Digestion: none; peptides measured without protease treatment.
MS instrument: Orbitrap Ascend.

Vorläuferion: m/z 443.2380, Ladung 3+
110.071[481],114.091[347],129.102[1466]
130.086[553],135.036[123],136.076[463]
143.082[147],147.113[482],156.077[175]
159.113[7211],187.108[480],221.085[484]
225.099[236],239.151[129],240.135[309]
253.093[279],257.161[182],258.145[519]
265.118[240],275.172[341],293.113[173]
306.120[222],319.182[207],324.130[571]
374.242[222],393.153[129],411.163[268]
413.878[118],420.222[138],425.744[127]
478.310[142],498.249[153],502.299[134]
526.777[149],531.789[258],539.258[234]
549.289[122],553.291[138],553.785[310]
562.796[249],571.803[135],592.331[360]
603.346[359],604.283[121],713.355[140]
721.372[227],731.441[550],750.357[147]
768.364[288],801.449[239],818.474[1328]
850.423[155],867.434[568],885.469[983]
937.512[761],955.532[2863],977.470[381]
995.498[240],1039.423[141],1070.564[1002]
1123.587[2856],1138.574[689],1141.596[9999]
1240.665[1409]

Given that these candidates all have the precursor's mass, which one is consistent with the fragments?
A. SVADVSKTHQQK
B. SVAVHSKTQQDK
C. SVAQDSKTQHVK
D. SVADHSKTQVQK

Answer: D
Matches among the b and y ions: 8 for A, 6 for B, 6 for C and 13 for D.

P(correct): 99%
Peak assignments: 147.113 y1; 275.172 y2; 374.242 y3; 502.299 y4; 603.346 y5; 731.441 y6; 818.474 y7; 955.532 y8; 1070.564 y9; 1141.596 y10; 1240.665 y11; 187.108 b2; 258.145 b3; 129.102 y1-H2O; 130.086 y1-NH3; 257.161 y2-H2O; 801.449 y7-NH3; 526.777 y9-H2O++; 1123.587 y10-H2O; 240.135 b3-H2O; 159.113 a2; 225.099 int HS; 253.093 int DH; 324.130 int ADH; 411.163 int ADHS; 110.071 imm(H)